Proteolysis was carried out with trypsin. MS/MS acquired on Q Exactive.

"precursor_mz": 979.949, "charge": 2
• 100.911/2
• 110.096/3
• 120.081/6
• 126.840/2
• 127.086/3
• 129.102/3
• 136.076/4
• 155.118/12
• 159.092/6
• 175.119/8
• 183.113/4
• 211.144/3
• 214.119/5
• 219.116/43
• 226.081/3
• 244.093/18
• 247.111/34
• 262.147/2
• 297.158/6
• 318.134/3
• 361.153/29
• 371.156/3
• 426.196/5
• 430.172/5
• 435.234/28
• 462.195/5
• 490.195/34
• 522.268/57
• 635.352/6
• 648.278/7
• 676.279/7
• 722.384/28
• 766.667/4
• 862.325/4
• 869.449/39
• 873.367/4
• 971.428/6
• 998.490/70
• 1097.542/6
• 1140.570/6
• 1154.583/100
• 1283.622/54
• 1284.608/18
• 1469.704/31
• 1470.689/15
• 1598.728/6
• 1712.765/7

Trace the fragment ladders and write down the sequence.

With a charge of 2+, the precursor at m/z 979.949 amounts to 1957.883 Da as a neutral molecule.

y series, read from the C-terminus, starting from water plus a proton (19.018):
y1 175.119: +156.101 = R
y3 435.234: +260.115 = a gap consistent with L/I + M(+15.99), or P + Y
y4 522.268: +87.034 = S
y5 635.352: +113.084 = L/I
y6 722.384: +87.032 = S
y7 869.449: +147.065 = F
y8 998.490: +129.041 = E
y9 1097.542: +99.052 = V
y 1283.622: +186.080 = a gap consistent with W, or A + D, or E + G
y 1469.704: +186.082 = W
y 1598.728: +129.024 = E
y 1712.765: +114.037 = N
The last y ion falls 246.13 short of MH+, which corresponds to a gap consistent with F + V

Stepping through the b ions from the N-terminus, beginning from a proton (1.007):
b2 247.111: +246.104 = a gap consistent with M(+15.99) + V
b3 361.153: +114.042 = N
b4 490.195: +129.042 = E
b5 676.279: +186.084 = W
b7 862.325: +186.046 = a gap consistent with A + D, or E + G

From these steps alone: [246.104]NEW[186.046]VEFSLS[260.115]R. Each L may be isoleucine.

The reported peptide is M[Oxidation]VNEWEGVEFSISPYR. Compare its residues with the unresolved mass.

M[Oxidation]V accounts for the 246.104 gap (calc. 246.104).
EG accounts for the 186.046 gap (calc. 186.064).
PY accounts for the 260.115 gap (calc. 260.116).
Its calculated mass is 1957.888 Da, and the precursor gives 1957.883.

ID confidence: 99%
Ions assigned:
| m/z | ion |
|---|---|
| 175.119 | y1 |
| 435.234 | y3 |
| 522.268 | y4 |
| 635.352 | y5 |
| 722.384 | y6 |
| 869.449 | y7 |
| 998.490 | y8 |
| 1097.542 | y9 |
| 1154.583 | y10 |
| 1283.622 | y11 |
| 1469.704 | y12 |
| 1598.728 | y13 |
| 1712.765 | y14 |
| 247.111 | b2 |
| 361.153 | b3 |
| 490.195 | b4 |
| 676.279 | b5 |
| 862.325 | b7 |
| 183.113 | b2-CH4SO |
| 297.158 | b3-CH4SO |
| 426.196 | b4-CH4SO |
| 219.116 | a2 |
| 648.278 | a5 |
| 971.428 | precursor-NH3++ |
| 214.119 | internal VN |
| 226.081 | internal NE-H2O |
| 244.093 | internal NE |
| 430.172 | internal NEW |
| 120.081 | F immonium |
| 136.076 | Y immonium |
| 159.092 | W immonium |